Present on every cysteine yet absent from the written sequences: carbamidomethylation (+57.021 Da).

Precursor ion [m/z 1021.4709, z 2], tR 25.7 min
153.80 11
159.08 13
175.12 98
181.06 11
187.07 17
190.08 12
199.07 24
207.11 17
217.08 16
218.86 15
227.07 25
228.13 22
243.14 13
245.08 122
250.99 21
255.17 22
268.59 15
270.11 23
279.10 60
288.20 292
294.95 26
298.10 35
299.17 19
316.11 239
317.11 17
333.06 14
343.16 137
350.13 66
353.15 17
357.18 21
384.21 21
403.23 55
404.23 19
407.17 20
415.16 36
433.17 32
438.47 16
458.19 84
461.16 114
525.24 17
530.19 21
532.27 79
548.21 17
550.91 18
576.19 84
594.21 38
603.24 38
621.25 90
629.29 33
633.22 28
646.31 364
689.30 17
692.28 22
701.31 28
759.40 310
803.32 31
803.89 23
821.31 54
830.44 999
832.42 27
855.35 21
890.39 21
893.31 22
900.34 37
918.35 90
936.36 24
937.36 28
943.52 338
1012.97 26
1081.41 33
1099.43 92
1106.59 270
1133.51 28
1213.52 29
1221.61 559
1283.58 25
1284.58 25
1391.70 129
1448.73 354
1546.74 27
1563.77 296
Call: QDAYDGK(+43.01)DYIALNEDLR - fairly confident
Formula: C87H132N24O33
Monoisotopic mass: 2040.9389 Da
Precursor error: -5.7 ppm
Bonds covered: 10 of 16
From protein: HLA class I histocompatibility antigen, A alpha chain (HLA-A, P04439)
Position in protein: 139-155
Measured neutral mass: 2040.927 Da
Order taken from the database: Q1-K7
Marked peaks:
159.08,DA-28 internal
175.12,y(1)
187.07,DA internal
217.08,ED-28 internal
227.07,b(2)-17
228.13,LN internal
245.08,ED internal
279.10,YD internal
288.20,y(2)
298.10,b(3)-17
299.17,ALN internal
350.13,DAY internal
357.18,LNE internal
403.23,y(3)
461.16,b(4)-17
532.27,y(4)
576.19,b(5)-17
629.29,y(5)-17
633.22,b(6)-17
646.31,y(5)
759.40,y(6)
830.44,y(7)
918.35,b(8)-18
943.52,y(8)
1012.97,prec-17^2
1099.43,b(9)
1106.59,y(9)
1221.61,y(10)
1546.74,y(13)-18

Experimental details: Biological source: Homo sapiens. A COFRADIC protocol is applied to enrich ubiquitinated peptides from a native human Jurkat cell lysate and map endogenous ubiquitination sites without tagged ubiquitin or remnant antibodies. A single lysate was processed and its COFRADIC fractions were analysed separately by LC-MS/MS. Protease used: trypsin. Which fragmentation method? HCD.